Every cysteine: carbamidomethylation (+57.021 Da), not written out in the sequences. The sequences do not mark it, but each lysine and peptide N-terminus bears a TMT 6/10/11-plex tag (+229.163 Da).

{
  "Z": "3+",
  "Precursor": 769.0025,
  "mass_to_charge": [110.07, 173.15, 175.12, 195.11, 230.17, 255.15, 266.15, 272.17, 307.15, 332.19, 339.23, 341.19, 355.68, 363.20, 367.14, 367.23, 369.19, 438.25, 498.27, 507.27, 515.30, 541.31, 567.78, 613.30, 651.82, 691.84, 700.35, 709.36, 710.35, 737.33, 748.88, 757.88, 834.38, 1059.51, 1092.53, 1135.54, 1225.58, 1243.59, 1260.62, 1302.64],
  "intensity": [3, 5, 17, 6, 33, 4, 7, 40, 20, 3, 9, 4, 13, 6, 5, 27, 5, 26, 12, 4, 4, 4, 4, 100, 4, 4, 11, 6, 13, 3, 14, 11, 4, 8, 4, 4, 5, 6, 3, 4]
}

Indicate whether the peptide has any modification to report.
Yes, as follows: phosphorylation on S13 and phosphorylation on S15.

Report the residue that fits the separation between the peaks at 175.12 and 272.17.
Observed difference: 97.05. Matching residue: proline (P). Residue mass: 97.05.

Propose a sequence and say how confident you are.
HMDPPPAPMQDRS(ph)PS(ph)PR
Confidence in the match: 0.99

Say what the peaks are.
110.07 → Imm-H
175.12 → y1
195.11 → int PP
230.17 → cleaved tag
255.15 → y2-NH3
266.15 → int PPA
272.17 → y2
307.15 → b3++
339.23 → a1
341.19 → y3-H3PO4
355.68 → b4++
363.20 → int PPPA
367.23 → b1
438.25 → y4-H3PO4
498.27 → b2
613.30 → b3
710.35 → b4

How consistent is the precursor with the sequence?
The m/z should be 769.0001 in theory, so the error is +3.1 ppm.

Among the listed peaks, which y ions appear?
y1 and y2.

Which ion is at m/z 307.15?
m/z 307.15: b3++, the first 3 residues (HMD), charge 2+.

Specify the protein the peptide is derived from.
Microtubule-associated protein 1B (Map1b, P14873), residues 2193 to 2209.